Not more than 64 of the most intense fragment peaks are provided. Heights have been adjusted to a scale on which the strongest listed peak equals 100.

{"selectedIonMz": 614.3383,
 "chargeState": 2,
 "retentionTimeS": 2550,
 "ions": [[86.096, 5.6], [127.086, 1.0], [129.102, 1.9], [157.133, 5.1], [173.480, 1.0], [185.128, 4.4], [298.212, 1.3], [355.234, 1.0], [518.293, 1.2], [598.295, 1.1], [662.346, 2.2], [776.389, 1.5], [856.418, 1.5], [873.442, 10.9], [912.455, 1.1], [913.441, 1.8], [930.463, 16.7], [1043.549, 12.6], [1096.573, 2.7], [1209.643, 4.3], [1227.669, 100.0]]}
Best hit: AIIGPNGSGKSNL
Match confidence: 99%
Calculated monoisotopic mass: 1226.6619 Da; Backbone bonds with an ion: 7 of 12; Species: Homo sapiens; Observed mass: 1226.662 Da; Order not shown by the fragments: A1-I2, G7-S8, G9-N12
Explained peaks: 86.096 (immonium L/I), 157.133 (a2), 185.128 (b2), 298.212 (b3), 355.234 (b4), 518.293 (y5), 662.346 (y7), 776.389 (y8), 856.418 (y9-NH3), 873.442 (y9), 912.455 (y10-H2O), 913.441 (y10-NH3), 930.463 (y10), 1043.549 (y11), 1096.573 (b12), 1227.669 (precursor)

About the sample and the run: The sample derives from Homo sapiens. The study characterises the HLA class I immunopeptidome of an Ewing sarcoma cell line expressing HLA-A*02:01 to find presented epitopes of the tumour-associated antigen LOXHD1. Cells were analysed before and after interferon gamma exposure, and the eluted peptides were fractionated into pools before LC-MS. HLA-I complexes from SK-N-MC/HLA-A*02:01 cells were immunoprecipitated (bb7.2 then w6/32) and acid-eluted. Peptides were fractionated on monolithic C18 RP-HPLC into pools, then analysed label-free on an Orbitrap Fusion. Protease digestion: not performed. Acquisition was done on Orbitrap Fusion.